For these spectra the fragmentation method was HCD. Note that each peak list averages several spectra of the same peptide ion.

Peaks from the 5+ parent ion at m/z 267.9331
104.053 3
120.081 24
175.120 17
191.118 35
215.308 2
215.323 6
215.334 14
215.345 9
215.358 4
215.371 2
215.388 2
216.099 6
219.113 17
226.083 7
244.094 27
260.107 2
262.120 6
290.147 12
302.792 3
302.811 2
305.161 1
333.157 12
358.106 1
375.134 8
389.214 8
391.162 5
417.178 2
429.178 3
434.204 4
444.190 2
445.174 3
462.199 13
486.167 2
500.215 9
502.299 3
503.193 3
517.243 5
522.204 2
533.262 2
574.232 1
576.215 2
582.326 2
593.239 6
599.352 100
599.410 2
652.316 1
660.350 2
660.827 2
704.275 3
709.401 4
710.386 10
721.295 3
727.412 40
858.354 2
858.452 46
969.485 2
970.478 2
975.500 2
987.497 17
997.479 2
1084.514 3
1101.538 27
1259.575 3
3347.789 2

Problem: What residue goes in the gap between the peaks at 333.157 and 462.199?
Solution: The two peaks differ by 129.042; this matches glutamate (E), residue mass 129.043.

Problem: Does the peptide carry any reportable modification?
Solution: Yes. The peptide carries the following: oxidation on M5.

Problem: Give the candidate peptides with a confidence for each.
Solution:
1. AFNEM[+15.9949]QPIVDR (firm)

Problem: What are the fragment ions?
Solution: 175.120: y1 +R, 290.147: y2 +D, 389.214: y3 +V, 502.299: y4 +I, 599.352: y5 +P, 727.412: y6 +Q, 219.113: b2 +AF, 333.157: b3 +N, 462.199: b4 +E, 582.326: y5-NH3, 709.401: y6-H2O, 710.386: y6-NH3, 444.190: b4-H2O, 445.174: b4-NH3, 191.118: a2, 305.161: a3, 434.204: a4, 216.099: internal NE-CO, 226.083: internal NE-H2O, 244.094: internal NE, 262.120: internal FN, 391.162: internal FNE, 104.053: imm M, 120.081: imm F

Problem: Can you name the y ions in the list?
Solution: y1, y2, y3, y4, y5 and y6.